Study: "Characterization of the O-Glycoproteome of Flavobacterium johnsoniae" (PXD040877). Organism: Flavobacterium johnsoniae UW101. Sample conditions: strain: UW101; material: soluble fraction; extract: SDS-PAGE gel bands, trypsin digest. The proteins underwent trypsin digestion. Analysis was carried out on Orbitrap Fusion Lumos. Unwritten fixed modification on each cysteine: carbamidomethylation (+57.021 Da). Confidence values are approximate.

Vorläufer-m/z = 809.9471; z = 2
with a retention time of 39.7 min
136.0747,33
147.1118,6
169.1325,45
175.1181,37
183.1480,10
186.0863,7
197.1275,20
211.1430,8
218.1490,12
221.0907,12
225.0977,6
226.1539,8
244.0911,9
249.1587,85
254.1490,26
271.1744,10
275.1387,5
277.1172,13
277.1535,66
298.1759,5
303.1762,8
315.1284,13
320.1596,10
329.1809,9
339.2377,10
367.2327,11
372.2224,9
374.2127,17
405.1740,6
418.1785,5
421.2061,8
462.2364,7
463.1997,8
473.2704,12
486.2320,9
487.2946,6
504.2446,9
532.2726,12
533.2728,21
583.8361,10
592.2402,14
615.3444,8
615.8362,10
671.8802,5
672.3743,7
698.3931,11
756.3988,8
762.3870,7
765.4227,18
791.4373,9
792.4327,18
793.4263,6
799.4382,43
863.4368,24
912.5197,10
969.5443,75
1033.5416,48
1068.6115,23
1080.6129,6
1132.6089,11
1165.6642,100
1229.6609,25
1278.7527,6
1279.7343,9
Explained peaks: 1165.6642 [y11-CH4SO]; 249.1587 [a2]; 969.5443 [y9-CH4SO]; 277.1535 [b2]; 1033.5416 [y9]; 799.4382 [y7-CH4SO]; 175.1181 [y1]; 136.0747 [Y immonium]; 254.1490 [int PVG]; 1229.6609 [y11]; 863.4368 [y7]; 1068.6115 [y10-CH4SO]; 374.2127 [y3]; 473.2704 [int YLPV]; 698.3931 [y6-CH4SO]; 1132.6089 [b10]; 367.2327 [int LPVG]; 912.5197 [y8-CH4SO]; 372.2224 [b3-H2O]; 303.1762 [y2]; 762.3870 [y6]; 487.2946 [b4]; 1278.7527 [y12-CH4SO]; 671.8802 [y12^2+]
Putative peptide: LYLPVGITM(ox)QLAQR
Reliability: 99%
Mods: oxidation on M9; Monoisotopic mass: 1617.8912 Da; Intensity explained: 62%; Backbone bonds with an ion: 10 of 13; Protein's organism: Flavobacterium johnsoniae; Observed mass: 1617.880 Da